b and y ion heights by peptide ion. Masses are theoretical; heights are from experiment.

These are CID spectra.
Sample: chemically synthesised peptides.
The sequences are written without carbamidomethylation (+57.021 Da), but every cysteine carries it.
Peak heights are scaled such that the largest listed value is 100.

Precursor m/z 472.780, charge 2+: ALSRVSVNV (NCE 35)
185.128 14 b_2
232.129 40 y_2
264.169 1 b_5^2+
272.160 4 b_3
307.685 1 b_6^2+
331.198 9 y_3
337.203 11 y_6^2+
357.219 15 b_7^2+
380.719 34 y_7^2+
414.240 100 b_8^2+
418.230 8 y_4
428.262 35 b_4
437.261 10 y_8^2+
517.298 9 y_5
527.330 17 b_5
614.362 17 b_6
673.399 3 y_6
713.430 84 b_7
760.431 54 y_7
827.473 26 b_8
873.515 1 y_8

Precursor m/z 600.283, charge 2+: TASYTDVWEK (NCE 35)
173.092 5 b_2
260.124 5 b_3
276.155 2 y_2
389.193 1 y_6^2+
423.187 2 b_4
462.235 12 y_3
470.724 2 y_7^2+
514.240 7 y_8^2+
524.235 2 b_5
549.759 2 y_9^2+
561.303 6 y_4
639.262 3 b_6
676.330 14 y_5
738.330 4 b_7
777.378 38 y_6
924.410 2 b_8
940.441 20 y_7
1027.473 100 y_8
1053.452 5 b_9
1098.510 1 y_9

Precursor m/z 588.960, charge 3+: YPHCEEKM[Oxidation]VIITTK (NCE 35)
175.108 1 y_3^2+
248.160 4 y_2
261.123 14 b_2
279.610 1 b_4^2+
288.192 2 y_5^2+
344.131 1 b_5^2+
349.208 7 y_3
398.182 6 b_3
408.653 1 b_6^2+
411.244 20 y_7^2+
462.292 17 y_4
472.700 8 b_7^2+
475.291 13 y_8^2+
539.812 36 y_9^2+
546.218 10 b_8^2+
558.213 7 b_4
575.376 32 y_5
595.752 4 b_9^2+
604.334 2 y_10^2+
652.294 15 b_10^2+
674.445 28 y_6
684.349 65 y_11^2+
687.255 15 b_5
708.836 3 b_11^2+
752.879 100 y_12^2+
759.360 5 b_12^2+
801.405 24 y_13^2+
809.884 3 b_13^2+
816.298 9 b_6
821.480 20 y_7
944.393 12 b_7
949.575 3 y_8
1078.618 1 y_9
1091.428 1 b_8
1190.497 1 b_9
1207.660 1 y_10
1303.581 1 b_10
1367.691 1 y_11
1416.665 1 b_11

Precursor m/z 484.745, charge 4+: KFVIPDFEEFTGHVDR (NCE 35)
175.119 6 y_1
176.096 1 y_4^3+
195.103 2 y_5^3+
195.111 2 y_3^2+
263.640 4 y_4^2+
276.171 5 b_2
277.808 3 y_7^3+
290.146 3 y_2
292.151 13 y_5^2+
293.192 3 b_5^2+
320.823 7 y_8^3+
342.675 19 y_6^2+
350.705 10 b_6^2+
363.837 11 y_9^3+
375.239 13 b_3
389.214 18 y_3
412.860 85 y_10^3+
416.209 92 y_7^2+
424.239 23 b_7^2+
451.202 15 y_11^3+
480.730 1 y_8^2+
488.323 21 b_4
516.589 4 b_13^3+
521.248 6 y_13^3+
526.273 9 y_4
545.252 100 y_9^2+
553.282 16 b_9^2+
554.270 10 y_14^3+
583.295 10 y_5
585.376 4 b_5
603.293 54 y_15^3+
618.786 80 y_10^2+
626.816 7 b_10^2+
676.299 50 y_11^2+
677.340 30 b_11^2+
684.342 7 y_6
700.403 52 b_6
724.826 24 y_12^2+
774.380 1 b_13^2+
781.368 1 y_13^2+
831.411 1 y_7
847.471 9 b_7
960.453 1 y_8
976.514 1 b_8

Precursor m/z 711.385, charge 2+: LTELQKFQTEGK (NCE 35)
204.134 11 y_2
215.139 4 b_2
333.177 9 y_3
344.182 26 b_3
355.179 1 y_6^2+
434.225 45 y_4
457.266 22 b_4
483.256 2 y_8^2+
539.798 23 y_9^2+
545.301 20 b_9^2+
562.283 24 y_5
585.324 20 b_5
604.320 56 y_10^2+
609.822 2 b_10^2+
638.333 5 b_11^2+
654.843 74 y_11^2+
837.446 100 y_7
860.488 26 b_7
965.505 75 y_8
988.546 30 b_8
1078.589 48 y_9
1089.594 11 b_9
1207.632 31 y_10
1218.636 50 b_10
1275.658 15 b_11
1308.679 2 y_11

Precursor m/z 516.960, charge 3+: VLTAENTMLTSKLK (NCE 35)
147.113 1 y_1
213.160 6 b_2
238.166 1 y_4^2+
260.197 1 y_2
288.689 1 y_5^2+
314.207 1 b_3
345.231 1 y_6^2+
385.245 1 b_4
388.292 1 y_3
410.752 1 y_7^2+
461.276 1 y_8^2+
475.324 1 y_4
514.287 1 b_5
518.297 1 y_9^2+
576.372 3 y_5
582.818 3 y_10^2+
618.337 7 y_11^2+
628.330 1 b_6
645.342 1 b_12^2+
668.861 100 y_12^2+
689.456 3 y_6
725.403 8 y_13^2+
729.378 1 b_7
820.496 1 y_7
860.418 1 b_8
921.544 1 y_8
1289.677 1 b_12

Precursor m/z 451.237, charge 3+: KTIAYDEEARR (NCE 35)
166.114 1 y_2^2+
172.121 1 b_3^2+
175.119 2 y_1
201.632 4 y_3^2+
207.639 1 b_4^2+
230.150 1 b_2
266.154 3 y_4^2+
289.171 1 b_5^2+
330.675 19 y_5^2+
388.188 1 y_6^2+
402.257 1 y_3
411.206 1 b_7^2+
414.271 1 b_4
469.720 4 y_7^2+
475.727 1 b_8^2+
505.239 8 y_8^2+
511.245 1 b_9^2+
531.300 1 y_4
561.781 27 y_9^2+
577.334 1 b_5
589.296 2 b_10^2+
612.304 100 y_10^2+
660.342 1 y_5
692.361 3 b_6
775.369 1 y_6
821.404 1 b_7
938.433 1 y_7
950.447 1 b_8
1021.484 1 b_9
1122.554 1 y_9

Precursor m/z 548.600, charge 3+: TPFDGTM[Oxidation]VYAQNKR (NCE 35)
175.119 1 y_1
199.108 6 b_2
209.132 1 y_3^2+
273.161 1 y_4^2+
303.214 1 y_2
308.680 2 y_5^2+
346.176 3 b_3
390.212 5 y_6^2+
417.257 3 y_3
439.746 1 y_7^2+
461.203 7 b_4
513.263 5 y_8^2+
518.225 2 b_5
545.315 1 y_4
563.787 3 y_9^2+
592.298 21 y_10^2+
616.353 11 y_5
619.272 1 b_6
649.812 27 y_11^2+
723.346 100 y_12^2+
766.308 2 b_7
771.872 8 y_13^2+
779.416 7 y_6
865.376 4 b_8
878.484 2 y_7
1025.520 1 y_8
1028.439 1 b_9
1099.476 1 b_10
1126.567 1 y_9
1183.589 1 y_10
1227.535 1 b_11
1341.578 1 b_12

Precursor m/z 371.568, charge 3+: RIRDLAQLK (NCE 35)
147.113 13 y_1
213.650 3 b_3^2+
230.150 1 y_4^2+
260.197 5 y_2
270.192 3 b_2
271.164 38 b_4^2+
327.706 4 b_5^2+
344.205 3 y_6^2+
363.224 13 b_6^2+
388.255 3 y_3
422.256 1 y_7^2+
427.254 81 b_7^2+
459.293 8 y_4
478.798 3 y_8^2+
483.796 100 b_8^2+
541.320 3 b_4
572.377 8 y_5
654.405 1 b_5
687.404 1 y_6
725.442 1 b_6
843.505 1 y_7
853.500 1 b_7

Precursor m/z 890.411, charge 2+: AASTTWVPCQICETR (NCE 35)
276.167 1 y_2
331.161 1 b_4
405.209 1 y_3
432.209 1 b_5
483.710 1 y_7^2+
532.237 1 y_8^2+
565.240 4 y_4
581.771 1 y_9^2+
618.288 4 b_6
674.810 1 y_10^2+
678.324 1 y_5
717.357 15 b_7
725.334 1 y_11^2+
775.858 1 y_12^2+
806.383 1 y_6
814.409 1 b_8
819.374 1 y_13^2+
854.893 1 y_14^2+
966.413 1 y_7
974.440 1 b_9
1063.466 100 y_8
1102.499 1 b_10
1162.534 20 y_9
1215.583 3 b_11
1348.614 7 y_10
1375.613 1 b_12
1449.661 1 y_11
1504.656 1 b_13
1550.709 1 y_12
1605.704 1 b_14